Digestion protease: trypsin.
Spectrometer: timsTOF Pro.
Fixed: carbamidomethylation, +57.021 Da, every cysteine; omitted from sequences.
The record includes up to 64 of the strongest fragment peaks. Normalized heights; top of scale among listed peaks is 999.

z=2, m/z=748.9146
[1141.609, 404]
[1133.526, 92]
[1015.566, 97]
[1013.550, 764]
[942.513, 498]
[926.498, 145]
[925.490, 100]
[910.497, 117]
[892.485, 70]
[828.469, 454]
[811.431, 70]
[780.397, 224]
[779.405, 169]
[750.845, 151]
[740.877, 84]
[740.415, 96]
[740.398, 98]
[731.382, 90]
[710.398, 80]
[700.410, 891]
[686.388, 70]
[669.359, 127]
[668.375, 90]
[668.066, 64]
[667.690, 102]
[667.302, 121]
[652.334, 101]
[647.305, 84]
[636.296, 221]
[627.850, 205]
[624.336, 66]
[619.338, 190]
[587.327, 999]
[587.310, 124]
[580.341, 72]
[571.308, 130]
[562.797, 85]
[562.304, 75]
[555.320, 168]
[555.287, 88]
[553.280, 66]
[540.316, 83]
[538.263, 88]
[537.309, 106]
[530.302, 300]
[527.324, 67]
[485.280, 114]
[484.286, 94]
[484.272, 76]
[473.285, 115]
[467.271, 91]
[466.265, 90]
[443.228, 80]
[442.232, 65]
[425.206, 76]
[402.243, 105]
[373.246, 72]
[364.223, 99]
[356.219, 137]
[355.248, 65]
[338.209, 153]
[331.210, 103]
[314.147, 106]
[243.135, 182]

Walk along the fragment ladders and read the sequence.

Given a precursor m/z of 748.9146 and a charge of 2+, the neutral mass equals 1495.815 Da.

y ions, from the C-terminus, starting at water plus a proton (19.018):
y ion 331.210: +312.192 = perhaps R + R
y ion 402.243: +71.033 = A
y ion 473.285: +71.042 = A
y ion 530.302: +57.017 = G
y ion 587.327: +57.025 = G
y ion 700.410: +113.083 = L/I
y ion 828.469: +128.059 = Q
y ion 942.513: +114.044 = N
y ion 1013.550: +71.037 = A
y ion 1141.609: +128.059 = Q
Remainder from the last y ion to MH+: 355.21 = residues not identified by this step

b ions: N-terminus first, starting mass one proton (1.007):
b2 243.135: +242.128 = a gap, perhaps E + L/I, or K + N
b3 356.219: +113.084 = L/I
b4 484.272: +128.053 = Q
b5 555.320: +71.048 = A
b6 669.359: +114.039 = N
b8 910.497: +241.138 = a gap, perhaps L/I + Q

These singly charged ions give only part of the sequence: {242.128}LQANQLGGAA{312.192}. Leu and Ile weigh the same, so both are written L.

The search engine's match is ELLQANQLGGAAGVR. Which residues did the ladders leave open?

242.128 = EL (calculated 242.127)
312.192 = GVR (calculated 312.191)
Calculated mass 1495.811 Da; observed 1495.815 Da.

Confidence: very strong, 99%
Fragment ions:
y3 +GVR	331.210
y4 +A	402.243
y5 +A	473.285
y6 +G	530.302
y7 +G	587.327
y8 +L	700.410
y9 +Q	828.469
y10 +N	942.513
y11 +A	1013.550
y12 +Q	1141.609
y12^2+	571.308
y13^2+ +L	627.850
b2 +EL	243.135
b3 +L	356.219
b4 +Q	484.272
b5 +A	555.320
b6 +N	669.359
b8 +QL	910.497
y10-17	925.490
y12-17^2+	562.797
y13-17^2+	619.338
b3-18	338.209
b4-18	466.265
b5-18	537.309
b6-17	652.334
b7-18	779.405
b7-17	780.397
b8-18	892.485
prec-17^2+	740.398
internal-QAN	314.147